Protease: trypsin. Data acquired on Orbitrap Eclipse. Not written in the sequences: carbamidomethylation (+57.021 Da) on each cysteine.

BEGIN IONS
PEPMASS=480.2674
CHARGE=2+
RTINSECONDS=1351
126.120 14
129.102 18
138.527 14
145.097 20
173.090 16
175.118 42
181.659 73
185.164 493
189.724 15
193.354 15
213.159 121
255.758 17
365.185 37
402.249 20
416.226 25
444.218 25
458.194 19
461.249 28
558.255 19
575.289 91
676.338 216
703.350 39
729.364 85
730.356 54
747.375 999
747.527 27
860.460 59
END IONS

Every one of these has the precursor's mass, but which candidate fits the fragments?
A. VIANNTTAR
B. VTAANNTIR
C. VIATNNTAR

Answer: C
Match counts for b and y ions: 5 for A, 2 for B and 7 for C.

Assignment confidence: confident, 99%
Annotated peaks:
y1 +R	175.118
y4 +NTA	461.249
y5 +N	575.289
y6 +T	676.338
y7 +A	747.375
y8 +I	860.460
b2 +VI	213.159
y4-NH3	444.218
y5-NH3	558.255
y7-H2O	729.364
y7-NH3	730.356
y7-H2O^2+	365.185
a2	185.164